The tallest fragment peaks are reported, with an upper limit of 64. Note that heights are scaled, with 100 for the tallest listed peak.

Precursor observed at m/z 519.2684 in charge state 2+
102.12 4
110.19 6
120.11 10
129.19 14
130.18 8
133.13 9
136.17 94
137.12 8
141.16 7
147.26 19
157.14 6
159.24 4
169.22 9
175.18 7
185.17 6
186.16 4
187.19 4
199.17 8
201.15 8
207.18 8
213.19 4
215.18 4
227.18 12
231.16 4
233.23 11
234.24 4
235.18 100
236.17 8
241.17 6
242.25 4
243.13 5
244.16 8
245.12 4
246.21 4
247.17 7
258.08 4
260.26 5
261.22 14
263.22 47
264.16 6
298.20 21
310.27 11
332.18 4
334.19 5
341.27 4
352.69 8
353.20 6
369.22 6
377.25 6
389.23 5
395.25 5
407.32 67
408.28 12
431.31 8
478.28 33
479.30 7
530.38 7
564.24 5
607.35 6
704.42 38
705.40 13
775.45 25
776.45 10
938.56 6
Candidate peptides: {"VYAPEAPYK": "almost certain, 99%"}
Modified residues: none
Formula: C50H72N10O14
Backbone bonds with an ion: 8 of 8
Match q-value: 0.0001
Organism: Apis mellifera
Peaks accounted for: 129.19 = y1-H2O, 136.17 = imm(Y), 147.26 = y1, 235.18 = a2, 263.22 = b2, 310.27 = y2, 334.19 = b3, 352.69 = y6^2, 389.23 = y3-H2O, 407.32 = y3, 408.28 = y3 13C, 431.31 = b4, 478.28 = y4, 479.30 = y4 13C, 607.35 = y5, 704.42 = y6, 705.40 = y6 13C, 775.45 = y7, 776.45 = y7 13C, 938.56 = y8

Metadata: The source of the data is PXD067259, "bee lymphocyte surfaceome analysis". In terms of species, the sample is from Apis mellifera. Recorded for this sample: material: hemocytes; extract: cell-surface tryptic shaving peptides. The protease here was trypsin. Run on Orbitrap Exploris 240, fragmented with HCD. Expect fragment mass errors of up to 0.5 m/z.